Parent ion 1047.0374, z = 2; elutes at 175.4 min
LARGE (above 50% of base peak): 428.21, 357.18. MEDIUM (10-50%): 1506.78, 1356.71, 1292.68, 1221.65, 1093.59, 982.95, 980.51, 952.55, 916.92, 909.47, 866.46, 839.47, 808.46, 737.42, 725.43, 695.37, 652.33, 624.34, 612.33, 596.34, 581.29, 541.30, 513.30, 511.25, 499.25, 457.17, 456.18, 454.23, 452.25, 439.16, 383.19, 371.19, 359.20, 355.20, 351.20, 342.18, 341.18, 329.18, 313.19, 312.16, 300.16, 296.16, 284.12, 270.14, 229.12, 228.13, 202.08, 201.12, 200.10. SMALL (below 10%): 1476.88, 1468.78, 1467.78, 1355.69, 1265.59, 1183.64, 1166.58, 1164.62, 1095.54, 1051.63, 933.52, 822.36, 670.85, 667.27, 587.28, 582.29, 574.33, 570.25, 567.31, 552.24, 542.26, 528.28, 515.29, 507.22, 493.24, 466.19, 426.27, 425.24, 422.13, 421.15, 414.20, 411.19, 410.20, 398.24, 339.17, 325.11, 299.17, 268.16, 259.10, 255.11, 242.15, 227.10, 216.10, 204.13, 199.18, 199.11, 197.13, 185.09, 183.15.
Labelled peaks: 200.10 int AGA, 202.08 b(2), 204.13 y(2), 228.13 int VAG, 242.15 int GAI, 259.10 b(3), 299.17 int AIN, 313.19 int AGAI, 329.18 int TNI, 351.20 y(3), 452.25 y(4), 456.18 b(5)-H2O, 457.17 b(5)-NH3, 570.25 b(6)-NH3, 581.29 y(5), 587.28 b(6), 652.33 y(6), 866.46 y(8), 909.47 y(18)-NH3++, 980.51 y(9), 1093.59 y(10), 1095.54 b(12)-H2O, 1164.62 y(11), 1221.65 y(12), 1292.68 y(13), 1506.78 y(15)
Best candidate: SNGTNIDVAGAINTLAETFGK [90%]
Mods: none
Formula: C89H145N25O33
Calculated mass: 2092.0437 Da
Precursor error: +7.9 ppm
Matched intensity: 29%
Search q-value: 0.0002
Protein's organism: Chlorobaculum tepidum
Residues the ladder does not order: S1-N2, T4-I6, D7-V8, T14-L15, G20-K21

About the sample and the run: The sample analysed here came from Chlorobaculum tepidum TLS. Protease for the digest: trypsin. Ions fragmented via HCD.